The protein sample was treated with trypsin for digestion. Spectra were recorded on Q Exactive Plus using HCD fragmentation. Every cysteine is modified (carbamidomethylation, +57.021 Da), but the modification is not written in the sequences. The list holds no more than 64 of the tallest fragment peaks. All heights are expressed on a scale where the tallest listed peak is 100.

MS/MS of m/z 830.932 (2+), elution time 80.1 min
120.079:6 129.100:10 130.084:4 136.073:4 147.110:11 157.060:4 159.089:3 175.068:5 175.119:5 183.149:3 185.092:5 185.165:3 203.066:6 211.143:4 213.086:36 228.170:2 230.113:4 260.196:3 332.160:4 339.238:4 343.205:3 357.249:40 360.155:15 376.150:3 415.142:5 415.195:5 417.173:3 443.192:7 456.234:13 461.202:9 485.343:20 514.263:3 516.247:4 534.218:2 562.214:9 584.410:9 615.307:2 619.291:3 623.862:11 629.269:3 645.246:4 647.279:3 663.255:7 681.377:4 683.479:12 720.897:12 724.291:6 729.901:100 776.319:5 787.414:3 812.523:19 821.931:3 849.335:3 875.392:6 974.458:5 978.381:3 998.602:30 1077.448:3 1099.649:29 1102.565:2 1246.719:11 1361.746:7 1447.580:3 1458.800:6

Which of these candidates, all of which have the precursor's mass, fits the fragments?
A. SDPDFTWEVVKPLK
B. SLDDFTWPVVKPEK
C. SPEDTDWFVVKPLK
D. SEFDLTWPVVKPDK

A, i.e. SDPDFTWEVVKPLK.

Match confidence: almost certain
Peak annotations:
120.08  Imm-F
130.08  y1-17
147.11  y1
159.09  Imm-W
175.07  a2
183.15  internal-PL-28
185.09  internal-DP-28
203.07  b2
211.14  internal-PL
213.09  internal-DP
228.17  internal-VK
260.20  y2
339.24  y3-18
357.25  y3
360.16  internal-PDF
415.14  b4
415.20  internal-WEV
417.17  internal-TWE
461.20  internal-PDFT
485.34  y4
514.26  internal-WEVV
516.25  internal-TWEV
534.22  a5
562.21  b5
584.41  y5
623.86  y10^2
645.25  b6-18
647.28  internal-PDFTW
663.26  b6
681.38  y11^2
683.48  y6
720.90  y12-18^2
729.90  y12^2
776.32  internal-PDFTWE
787.41  y13^2
812.52  y7
821.93  precursor-18^2
849.34  b7
978.38  b8
998.60  y8
1077.45  b9
1099.65  y9
1246.72  y10
1361.75  y11
1458.80  y12